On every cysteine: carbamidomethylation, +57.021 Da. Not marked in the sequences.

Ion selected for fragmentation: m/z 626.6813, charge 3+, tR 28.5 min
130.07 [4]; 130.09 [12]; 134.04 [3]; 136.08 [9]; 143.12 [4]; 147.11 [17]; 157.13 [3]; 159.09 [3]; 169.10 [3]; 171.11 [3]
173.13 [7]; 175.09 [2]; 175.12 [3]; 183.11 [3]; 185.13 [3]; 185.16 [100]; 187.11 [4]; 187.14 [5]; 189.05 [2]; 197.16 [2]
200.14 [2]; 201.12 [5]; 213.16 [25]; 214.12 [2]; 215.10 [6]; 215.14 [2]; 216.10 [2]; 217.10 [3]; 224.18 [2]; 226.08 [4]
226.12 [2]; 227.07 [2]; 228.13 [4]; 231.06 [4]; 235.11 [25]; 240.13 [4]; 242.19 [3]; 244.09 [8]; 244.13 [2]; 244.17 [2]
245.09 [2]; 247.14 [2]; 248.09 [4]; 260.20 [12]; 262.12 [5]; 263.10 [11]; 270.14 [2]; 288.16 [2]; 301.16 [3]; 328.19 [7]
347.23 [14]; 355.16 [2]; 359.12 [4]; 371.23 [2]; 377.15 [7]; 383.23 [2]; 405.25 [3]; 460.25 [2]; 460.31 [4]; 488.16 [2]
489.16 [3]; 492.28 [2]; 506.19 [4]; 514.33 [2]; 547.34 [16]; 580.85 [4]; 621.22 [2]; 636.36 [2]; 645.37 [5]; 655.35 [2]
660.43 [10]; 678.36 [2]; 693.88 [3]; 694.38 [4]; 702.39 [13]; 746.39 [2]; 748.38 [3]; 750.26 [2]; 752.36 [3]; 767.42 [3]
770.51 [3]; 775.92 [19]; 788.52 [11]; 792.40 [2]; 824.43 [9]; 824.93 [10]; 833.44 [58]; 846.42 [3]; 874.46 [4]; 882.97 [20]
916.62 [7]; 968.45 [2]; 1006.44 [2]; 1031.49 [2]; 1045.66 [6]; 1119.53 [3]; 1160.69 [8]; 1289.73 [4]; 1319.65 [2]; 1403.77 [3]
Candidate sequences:
1) IVDFNEDEKKISLSIK | near certain, 99%
PTMs: none
Formula: C84H140N20O28
Monoisotopic mass: 1877.0146 Da
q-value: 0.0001
Source protein: 30S ribosomal protein S1 (rps1, C7GDH9)
Taxon: Roseburia intestinalis
Neutral mass: 1877.022 Da
Fragment annotation: 147.11 [y1], 260.20 [y2], 347.23 [y3], 460.31 [y4], 547.34 [y5], 660.43 [y6], 788.52 [y7], 916.62 [y8], 1045.66 [y9], 1160.69 [y10], 580.85 [y10++], 1289.73 [y11], 645.37 [y11++], 1403.77 [y12], 702.39 [y12++], 775.92 [y13++], 833.44 [y14++], 882.97 [y15++], 213.16 [b2], 328.19 [b3], 130.09 [y1-NH3], 242.19 [y2-H2O], 770.51 [y7-H2O], 514.33 [y9-H2O++], 636.36 [y11-H2O++], 693.88 [y12-NH3++], 767.42 [y13-NH3++], 824.43 [y14-H2O++], 824.93 [y14-NH3++], 874.46 [y15-NH3++], 185.16 [a2], 173.13 [int(IS-CO)], 183.11 [int(IS-H2O)], 187.11 [int(VD-CO)], 201.12 [int(IS)], 215.10 [int(VD)], 216.10 [int(NE-CO)], 226.08 [int(NE-H2O)], 235.11 [int(DF-CO)], 244.09 [int(NE)], 262.12 [int(FN)], 263.10 [int(DF)], 270.14 [int(SLS-H2O)], 288.16 [int(SLS)], 359.12 [int(NED)], 377.15 [int(DFN)], 488.16 [int(NEDE)], 506.19 [int(DFNE)], 694.38 [y12-NH3++ 13C]

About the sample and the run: The sample was sourced from Roseburia intestinalis L1-82. The study asks how the gut Firmicute Roseburia intestinalis degrades dietary β-mannans. Cultures grown on YCFA with glucose or acetylated galactoglucomannan (AcGGM) as sole carbon source were compared by label-free proteomics of gel-fractionated proteins. Recorded for this sample: strain: L1-82; genome: PRJNA30005; medium: YCFA with 0.5% glucose; time: mid-exponential phase. For digestion, trypsin was used. Spectra were acquired by HCD fragmentation; the instrument was Q Exactive.